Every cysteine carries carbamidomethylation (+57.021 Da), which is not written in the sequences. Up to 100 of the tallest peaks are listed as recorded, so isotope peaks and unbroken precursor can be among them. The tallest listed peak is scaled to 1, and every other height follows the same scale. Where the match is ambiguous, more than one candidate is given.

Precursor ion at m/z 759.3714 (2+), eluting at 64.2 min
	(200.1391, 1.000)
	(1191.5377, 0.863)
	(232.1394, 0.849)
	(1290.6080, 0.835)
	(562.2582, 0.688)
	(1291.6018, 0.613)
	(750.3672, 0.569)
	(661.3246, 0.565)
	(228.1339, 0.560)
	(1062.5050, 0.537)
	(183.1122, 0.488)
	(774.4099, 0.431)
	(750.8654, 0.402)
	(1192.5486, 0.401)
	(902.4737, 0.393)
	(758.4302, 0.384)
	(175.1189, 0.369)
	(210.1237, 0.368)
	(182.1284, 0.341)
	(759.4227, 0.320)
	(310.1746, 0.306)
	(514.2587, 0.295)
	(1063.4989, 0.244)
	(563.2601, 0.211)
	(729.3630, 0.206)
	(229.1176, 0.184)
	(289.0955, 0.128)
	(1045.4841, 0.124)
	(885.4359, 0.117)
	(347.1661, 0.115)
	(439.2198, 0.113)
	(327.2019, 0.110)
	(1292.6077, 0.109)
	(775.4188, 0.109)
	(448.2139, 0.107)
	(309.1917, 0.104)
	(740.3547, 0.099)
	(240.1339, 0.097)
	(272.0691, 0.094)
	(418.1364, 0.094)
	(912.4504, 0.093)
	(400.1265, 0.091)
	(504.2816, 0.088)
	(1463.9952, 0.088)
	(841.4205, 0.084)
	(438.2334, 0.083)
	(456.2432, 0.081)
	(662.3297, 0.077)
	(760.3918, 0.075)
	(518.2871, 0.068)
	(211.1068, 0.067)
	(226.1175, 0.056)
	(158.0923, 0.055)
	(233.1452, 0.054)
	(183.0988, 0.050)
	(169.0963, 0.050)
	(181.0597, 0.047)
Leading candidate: QVVECQLVNTDGR (high, 99%)
Molecular formula: C61H104N20O23S; Error: -1.4 ppm; Share of listed intensity explained: 79%; Bond coverage: 11 of 12; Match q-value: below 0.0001; Species: Ruegeria pomeroyi; Observed mass: 1516.728 Da; Residues whose order the peaks leave open: Q1-V2
Matched peaks: y1 (175.1189); y2 (232.1394); y3 (347.1661); y4 (448.2139); y5 (562.2582); y6 (661.3246); y7 (774.4099); y8 (902.4737); y9 (1062.5050); y10 (1191.5377); y11 (1290.6080); b2 (228.1339); b3 (327.2019); b4 (456.2432); y1-NH3 (158.0923); y8-NH3 (885.4359); b2-H2O (210.1237); b2-NH3 (211.1068); b3-H2O (309.1917); b3-NH3 (310.1746); b4-H2O (438.2334); b4-NH3 (439.2198); a2 (200.1391); parent-H2O^2 (750.3672); int VE (229.1176); int CQ (289.0955); int ECQ-H2O (400.1265); int ECQ (418.1364); y2 iso1 (233.1452); y5 iso1 (563.2601); y6 iso1 (662.3297); parent-H2O^2 iso1 (750.8654); y7 iso1 (775.4188); y9 iso1 (1063.4989); y10 iso1 (1192.5486); y11 iso1 (1291.6018); y11 iso2 (1292.6077)

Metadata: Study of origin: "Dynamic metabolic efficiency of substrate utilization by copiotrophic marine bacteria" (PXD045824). Organisms in this study: Alteromonas macleodii and Ruegeria pomeroyi DSS-3. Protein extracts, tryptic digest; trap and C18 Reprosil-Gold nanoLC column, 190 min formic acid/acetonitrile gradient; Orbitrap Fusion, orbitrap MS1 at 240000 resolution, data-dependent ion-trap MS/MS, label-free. Sample conditions: strain: DSS-3; material: cells; medium: acetate. For digestion, trypsin was used. The peptides were measured on Orbitrap Fusion.